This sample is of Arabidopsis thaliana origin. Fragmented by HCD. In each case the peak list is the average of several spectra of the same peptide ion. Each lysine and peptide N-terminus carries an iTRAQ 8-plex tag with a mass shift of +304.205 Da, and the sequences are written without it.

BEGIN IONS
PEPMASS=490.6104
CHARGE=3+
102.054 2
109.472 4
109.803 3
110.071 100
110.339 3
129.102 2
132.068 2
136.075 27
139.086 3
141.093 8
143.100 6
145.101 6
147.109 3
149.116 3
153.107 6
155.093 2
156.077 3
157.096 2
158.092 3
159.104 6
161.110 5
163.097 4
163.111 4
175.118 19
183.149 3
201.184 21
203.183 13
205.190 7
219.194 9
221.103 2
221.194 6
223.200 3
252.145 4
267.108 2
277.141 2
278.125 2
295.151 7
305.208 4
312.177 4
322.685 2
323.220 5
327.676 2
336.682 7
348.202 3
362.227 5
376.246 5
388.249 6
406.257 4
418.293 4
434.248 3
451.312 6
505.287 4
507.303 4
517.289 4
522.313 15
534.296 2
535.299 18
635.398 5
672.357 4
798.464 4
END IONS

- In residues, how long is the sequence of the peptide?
  A total of 9 residues.

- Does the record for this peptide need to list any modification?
  No, none.

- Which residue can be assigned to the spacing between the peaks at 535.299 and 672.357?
  The interval measures 137.058 and matches histidine (H), residue mass 137.059.

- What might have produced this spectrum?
  - TEHYLPIHR (prob. 99%)

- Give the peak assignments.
  y1 175.118 | y2 312.177 | y4 522.313 | y5 635.398 | y6 798.464 | b1 406.257 | b2 535.299 | b3 672.357 | b3 2+ 336.682 | y1-NH3 158.092 | y2-NH3 295.151 | y4-NH3 505.287 | b2-H2O 517.289 | b3-H2O 2+ 327.676 | a2 507.303 | EH internal 267.108 | PIH internal 348.202 | Imm-E 102.054 | Imm-H 110.071 | Imm-Y 136.075 | cleaved tag 305.208

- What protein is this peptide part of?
  ATP synthase subunit beta-1, mitochondrial (At5g08670, P83483), residues 185 to 193 (other genes whose proteins hold it: 2).